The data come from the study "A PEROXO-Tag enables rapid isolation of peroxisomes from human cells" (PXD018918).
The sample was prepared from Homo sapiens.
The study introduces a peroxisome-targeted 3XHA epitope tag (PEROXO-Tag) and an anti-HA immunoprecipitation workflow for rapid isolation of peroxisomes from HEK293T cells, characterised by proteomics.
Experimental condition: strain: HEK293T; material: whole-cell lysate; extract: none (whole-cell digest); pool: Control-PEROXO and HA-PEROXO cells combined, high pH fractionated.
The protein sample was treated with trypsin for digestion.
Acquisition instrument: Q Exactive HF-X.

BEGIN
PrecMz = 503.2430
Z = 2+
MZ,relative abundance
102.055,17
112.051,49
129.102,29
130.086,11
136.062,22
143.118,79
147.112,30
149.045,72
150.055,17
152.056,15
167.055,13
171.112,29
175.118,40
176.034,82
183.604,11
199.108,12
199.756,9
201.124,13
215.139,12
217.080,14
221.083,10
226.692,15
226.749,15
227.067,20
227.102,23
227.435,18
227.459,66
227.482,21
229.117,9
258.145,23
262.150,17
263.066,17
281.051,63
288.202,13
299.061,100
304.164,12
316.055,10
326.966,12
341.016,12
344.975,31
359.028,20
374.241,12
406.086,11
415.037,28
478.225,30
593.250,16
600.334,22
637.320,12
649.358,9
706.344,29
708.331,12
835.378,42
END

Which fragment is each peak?
y1 +R = 175.118; y2 +S = 262.150; y4 +SE = 478.225; y5 +D = 593.250; y7 +EL = 835.378; b2 +AV = 171.112; a2 = 143.118; imm E = 102.055

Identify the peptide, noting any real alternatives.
{"AVELDSESR": "90%"}

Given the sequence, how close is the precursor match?
That is an error of -6.0 ppm, since the calculated m/z is 503.2460.